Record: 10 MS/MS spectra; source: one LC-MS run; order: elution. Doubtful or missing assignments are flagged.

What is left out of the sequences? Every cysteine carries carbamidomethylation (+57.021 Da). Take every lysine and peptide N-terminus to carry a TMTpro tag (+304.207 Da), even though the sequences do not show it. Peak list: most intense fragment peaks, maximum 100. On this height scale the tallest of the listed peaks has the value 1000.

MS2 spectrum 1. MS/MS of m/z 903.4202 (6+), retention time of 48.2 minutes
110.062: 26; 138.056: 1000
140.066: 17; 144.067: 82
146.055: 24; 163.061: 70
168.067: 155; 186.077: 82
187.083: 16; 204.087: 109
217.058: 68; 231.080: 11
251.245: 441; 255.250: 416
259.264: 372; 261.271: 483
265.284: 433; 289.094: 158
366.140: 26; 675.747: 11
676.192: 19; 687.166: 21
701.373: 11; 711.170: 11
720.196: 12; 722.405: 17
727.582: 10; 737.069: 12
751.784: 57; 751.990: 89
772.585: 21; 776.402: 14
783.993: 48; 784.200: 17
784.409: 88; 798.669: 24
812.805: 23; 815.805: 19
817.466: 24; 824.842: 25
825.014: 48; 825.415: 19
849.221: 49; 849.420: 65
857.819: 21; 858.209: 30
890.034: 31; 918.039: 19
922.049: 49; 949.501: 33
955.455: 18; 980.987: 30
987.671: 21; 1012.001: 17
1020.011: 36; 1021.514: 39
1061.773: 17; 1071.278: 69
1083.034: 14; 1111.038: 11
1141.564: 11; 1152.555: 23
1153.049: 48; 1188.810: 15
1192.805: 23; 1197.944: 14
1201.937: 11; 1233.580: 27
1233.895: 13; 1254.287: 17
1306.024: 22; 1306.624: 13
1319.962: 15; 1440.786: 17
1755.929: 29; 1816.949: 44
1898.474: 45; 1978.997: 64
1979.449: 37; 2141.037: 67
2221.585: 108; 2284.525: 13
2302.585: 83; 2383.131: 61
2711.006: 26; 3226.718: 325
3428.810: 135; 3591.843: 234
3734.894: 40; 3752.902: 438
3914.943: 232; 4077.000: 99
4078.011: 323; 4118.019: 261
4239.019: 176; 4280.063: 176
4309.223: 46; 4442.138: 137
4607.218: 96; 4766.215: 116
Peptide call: unassigned

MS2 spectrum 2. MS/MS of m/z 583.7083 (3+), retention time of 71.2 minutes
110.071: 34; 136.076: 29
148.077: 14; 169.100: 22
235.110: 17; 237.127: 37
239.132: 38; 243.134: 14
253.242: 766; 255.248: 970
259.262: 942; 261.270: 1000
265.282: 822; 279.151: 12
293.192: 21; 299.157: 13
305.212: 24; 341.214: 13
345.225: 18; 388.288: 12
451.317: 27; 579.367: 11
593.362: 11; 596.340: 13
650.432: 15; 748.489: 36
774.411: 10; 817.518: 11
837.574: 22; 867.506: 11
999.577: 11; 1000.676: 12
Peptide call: no confident match

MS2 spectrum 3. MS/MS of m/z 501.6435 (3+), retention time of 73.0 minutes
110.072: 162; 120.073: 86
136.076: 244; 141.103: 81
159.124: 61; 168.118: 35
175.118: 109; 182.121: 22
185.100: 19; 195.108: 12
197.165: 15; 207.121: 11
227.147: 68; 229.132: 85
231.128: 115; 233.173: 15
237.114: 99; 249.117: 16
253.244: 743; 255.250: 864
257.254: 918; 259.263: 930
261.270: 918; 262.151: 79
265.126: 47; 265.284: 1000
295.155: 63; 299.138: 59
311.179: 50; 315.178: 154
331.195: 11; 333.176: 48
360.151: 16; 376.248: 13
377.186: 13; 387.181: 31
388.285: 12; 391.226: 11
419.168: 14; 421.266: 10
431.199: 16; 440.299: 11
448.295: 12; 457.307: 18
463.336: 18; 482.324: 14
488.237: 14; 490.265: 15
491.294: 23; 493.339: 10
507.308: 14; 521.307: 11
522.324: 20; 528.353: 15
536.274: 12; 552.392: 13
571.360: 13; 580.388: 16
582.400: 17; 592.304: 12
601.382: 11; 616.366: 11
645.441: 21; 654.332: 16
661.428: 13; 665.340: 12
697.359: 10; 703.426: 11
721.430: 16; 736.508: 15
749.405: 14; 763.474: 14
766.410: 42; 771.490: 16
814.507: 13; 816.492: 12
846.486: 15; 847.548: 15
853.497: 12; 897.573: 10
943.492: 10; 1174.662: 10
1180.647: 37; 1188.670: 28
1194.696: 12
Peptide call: KLYIDSR, probability 0.60; or something else, probability 0.40
Peak identities: 175.118: y1 +R, 262.151: y2 +S, 490.265: y4 +ID, 766.410: y6 +LY, 360.151: y3-NH3, 136.076: Y immonium

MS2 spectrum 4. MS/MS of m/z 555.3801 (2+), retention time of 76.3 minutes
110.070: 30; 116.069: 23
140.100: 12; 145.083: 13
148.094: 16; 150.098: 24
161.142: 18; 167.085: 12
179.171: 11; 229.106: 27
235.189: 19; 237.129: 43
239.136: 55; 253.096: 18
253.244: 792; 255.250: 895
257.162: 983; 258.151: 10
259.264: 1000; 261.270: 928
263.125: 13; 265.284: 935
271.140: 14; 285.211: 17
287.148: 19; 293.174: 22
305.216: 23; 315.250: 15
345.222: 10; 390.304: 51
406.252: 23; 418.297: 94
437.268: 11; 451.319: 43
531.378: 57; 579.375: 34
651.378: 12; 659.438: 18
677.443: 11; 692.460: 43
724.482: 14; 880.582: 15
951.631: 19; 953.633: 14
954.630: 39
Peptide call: unknown

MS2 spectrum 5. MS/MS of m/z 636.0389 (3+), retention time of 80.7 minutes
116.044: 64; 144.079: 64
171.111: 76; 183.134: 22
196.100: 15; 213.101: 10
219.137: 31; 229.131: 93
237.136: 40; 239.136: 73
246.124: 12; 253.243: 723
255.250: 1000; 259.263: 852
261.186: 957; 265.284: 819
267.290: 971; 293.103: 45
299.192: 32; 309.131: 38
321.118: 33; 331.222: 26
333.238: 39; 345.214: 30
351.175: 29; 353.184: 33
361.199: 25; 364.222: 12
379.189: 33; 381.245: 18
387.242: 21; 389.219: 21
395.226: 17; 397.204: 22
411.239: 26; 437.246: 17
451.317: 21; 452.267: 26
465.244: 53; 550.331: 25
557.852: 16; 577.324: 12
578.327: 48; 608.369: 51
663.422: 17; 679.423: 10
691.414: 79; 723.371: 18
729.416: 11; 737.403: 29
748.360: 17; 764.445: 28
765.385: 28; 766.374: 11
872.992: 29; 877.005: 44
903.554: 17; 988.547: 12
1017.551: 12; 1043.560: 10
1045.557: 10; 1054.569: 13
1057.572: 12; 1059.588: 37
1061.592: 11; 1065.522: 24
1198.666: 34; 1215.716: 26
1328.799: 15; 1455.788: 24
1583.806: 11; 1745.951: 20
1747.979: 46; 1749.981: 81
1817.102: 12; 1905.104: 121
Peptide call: no peptide assigned

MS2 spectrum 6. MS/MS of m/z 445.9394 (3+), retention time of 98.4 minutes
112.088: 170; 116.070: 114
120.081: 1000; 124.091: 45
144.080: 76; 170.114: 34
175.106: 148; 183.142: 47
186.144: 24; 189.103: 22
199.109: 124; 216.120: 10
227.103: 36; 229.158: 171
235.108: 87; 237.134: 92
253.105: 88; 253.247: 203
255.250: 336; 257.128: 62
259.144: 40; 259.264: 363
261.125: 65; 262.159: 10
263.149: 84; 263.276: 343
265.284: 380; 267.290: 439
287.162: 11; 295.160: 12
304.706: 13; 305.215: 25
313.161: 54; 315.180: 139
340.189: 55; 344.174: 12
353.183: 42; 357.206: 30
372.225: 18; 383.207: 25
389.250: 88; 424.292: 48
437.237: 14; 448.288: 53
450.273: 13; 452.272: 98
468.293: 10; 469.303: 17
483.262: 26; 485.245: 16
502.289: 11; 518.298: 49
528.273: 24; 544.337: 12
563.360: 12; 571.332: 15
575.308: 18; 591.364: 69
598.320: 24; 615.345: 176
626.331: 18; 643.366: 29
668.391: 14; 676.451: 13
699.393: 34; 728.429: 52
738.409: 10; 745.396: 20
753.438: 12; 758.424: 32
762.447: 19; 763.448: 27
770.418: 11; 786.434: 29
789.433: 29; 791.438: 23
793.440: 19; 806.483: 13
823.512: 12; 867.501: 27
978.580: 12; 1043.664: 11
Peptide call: FRLPEITR, probability 0.80; or something else, probability 0.20
Peak identities: 389.250: y3 +ITR, 518.298: y4 +E, 615.345: y5 +P, 728.429: y6 +L, 259.144: y2-NH3, 372.225: y3-NH3, 598.320: y5-NH3, 867.501: y7-NH3, 591.364: b2-NH3, 424.292: a1, 340.189: internal-LPE, 112.088: R-NH3 immonium, 120.081: F immonium, 305.215: whole tag

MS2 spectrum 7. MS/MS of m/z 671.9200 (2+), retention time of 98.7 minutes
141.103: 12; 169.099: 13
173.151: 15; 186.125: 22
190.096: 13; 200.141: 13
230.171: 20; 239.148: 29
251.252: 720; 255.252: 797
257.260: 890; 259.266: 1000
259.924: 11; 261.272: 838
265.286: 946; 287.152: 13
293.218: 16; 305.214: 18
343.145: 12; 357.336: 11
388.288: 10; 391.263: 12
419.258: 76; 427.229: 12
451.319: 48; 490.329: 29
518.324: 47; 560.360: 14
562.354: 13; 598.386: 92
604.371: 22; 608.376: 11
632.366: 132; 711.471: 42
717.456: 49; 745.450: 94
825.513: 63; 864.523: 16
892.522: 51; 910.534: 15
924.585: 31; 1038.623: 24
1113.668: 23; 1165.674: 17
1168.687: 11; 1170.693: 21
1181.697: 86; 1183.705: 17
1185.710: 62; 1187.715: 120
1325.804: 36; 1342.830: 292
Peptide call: unassigned

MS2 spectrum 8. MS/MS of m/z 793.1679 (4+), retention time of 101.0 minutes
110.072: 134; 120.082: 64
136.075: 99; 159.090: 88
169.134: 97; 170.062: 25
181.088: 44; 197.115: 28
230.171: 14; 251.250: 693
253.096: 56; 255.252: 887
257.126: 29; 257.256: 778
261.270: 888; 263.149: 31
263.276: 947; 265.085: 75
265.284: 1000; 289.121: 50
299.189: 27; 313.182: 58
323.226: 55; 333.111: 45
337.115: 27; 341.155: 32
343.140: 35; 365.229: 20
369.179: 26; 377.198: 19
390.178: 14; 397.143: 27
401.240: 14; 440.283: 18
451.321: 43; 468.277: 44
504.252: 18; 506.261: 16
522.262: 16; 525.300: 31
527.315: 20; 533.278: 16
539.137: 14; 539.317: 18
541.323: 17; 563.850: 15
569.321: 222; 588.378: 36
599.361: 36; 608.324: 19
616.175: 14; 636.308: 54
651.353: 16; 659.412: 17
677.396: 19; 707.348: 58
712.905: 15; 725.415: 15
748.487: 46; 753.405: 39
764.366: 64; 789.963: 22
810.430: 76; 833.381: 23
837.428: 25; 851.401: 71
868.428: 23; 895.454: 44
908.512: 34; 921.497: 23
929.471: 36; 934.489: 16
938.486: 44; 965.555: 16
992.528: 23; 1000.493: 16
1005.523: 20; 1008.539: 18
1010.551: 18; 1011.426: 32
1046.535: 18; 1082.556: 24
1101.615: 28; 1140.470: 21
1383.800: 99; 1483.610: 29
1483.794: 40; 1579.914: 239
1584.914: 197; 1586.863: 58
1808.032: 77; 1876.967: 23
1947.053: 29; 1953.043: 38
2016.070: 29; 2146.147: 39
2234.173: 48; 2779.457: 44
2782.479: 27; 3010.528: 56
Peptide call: not identified

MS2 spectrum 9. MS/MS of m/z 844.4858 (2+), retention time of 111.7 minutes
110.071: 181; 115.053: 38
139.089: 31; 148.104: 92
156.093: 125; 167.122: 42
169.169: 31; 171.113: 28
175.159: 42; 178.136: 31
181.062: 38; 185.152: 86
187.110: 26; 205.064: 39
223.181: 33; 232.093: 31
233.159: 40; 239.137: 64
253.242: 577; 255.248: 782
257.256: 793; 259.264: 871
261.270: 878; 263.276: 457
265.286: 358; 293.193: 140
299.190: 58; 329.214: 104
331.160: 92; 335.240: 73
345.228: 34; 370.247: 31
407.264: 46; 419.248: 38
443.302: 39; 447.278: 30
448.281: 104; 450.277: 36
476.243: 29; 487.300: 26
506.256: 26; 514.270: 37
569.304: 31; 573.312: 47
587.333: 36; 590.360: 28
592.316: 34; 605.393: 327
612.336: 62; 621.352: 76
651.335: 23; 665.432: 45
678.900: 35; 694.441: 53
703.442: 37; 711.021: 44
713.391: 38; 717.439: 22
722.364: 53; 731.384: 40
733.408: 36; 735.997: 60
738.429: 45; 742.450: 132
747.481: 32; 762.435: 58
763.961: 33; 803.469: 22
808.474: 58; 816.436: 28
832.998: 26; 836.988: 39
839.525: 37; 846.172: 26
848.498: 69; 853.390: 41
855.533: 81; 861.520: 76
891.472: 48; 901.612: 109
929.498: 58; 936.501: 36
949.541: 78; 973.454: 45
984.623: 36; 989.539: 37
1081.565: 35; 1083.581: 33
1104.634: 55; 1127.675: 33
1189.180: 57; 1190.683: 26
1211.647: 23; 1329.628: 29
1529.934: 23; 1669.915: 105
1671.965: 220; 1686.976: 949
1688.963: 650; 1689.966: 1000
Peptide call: none found

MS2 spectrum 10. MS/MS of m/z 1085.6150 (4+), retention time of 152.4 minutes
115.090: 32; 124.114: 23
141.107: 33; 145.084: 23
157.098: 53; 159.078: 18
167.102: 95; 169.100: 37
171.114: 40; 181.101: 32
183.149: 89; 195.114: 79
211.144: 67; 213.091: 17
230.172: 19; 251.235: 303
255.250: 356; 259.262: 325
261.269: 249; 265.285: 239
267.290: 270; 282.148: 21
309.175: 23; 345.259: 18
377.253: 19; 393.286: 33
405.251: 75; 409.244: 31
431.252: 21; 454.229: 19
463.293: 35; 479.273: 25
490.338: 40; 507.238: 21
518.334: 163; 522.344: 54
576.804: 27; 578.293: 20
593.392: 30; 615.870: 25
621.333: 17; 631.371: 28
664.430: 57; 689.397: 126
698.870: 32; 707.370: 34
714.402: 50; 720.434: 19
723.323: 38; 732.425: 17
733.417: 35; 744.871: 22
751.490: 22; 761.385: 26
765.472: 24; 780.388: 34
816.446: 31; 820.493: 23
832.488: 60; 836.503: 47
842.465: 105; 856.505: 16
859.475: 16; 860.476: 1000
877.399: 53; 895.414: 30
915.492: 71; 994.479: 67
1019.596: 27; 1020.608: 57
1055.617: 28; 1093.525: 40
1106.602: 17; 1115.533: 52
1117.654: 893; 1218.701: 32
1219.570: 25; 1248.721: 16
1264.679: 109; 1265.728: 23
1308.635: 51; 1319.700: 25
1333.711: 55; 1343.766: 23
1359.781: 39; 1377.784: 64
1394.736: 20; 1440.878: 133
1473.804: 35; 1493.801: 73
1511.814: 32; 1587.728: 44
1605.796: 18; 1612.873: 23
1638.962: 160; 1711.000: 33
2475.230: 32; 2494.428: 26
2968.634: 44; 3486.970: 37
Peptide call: no reliable match

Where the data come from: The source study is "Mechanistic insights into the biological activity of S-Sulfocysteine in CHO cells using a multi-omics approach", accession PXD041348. In terms of species, the sample is from Cricetulus griseus. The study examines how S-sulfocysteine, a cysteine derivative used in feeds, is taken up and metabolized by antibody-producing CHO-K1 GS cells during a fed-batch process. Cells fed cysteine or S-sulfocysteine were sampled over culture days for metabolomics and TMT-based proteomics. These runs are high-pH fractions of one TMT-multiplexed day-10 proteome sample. Conditions of this sample: run type: fraction series; strain: CHO-K1 GS; material: cells; extract: tryptic peptides, high pH reversed-phase fraction; fraction: fraction 4. Digest: trypsin. The mass spectrometer was timsTOF Pro.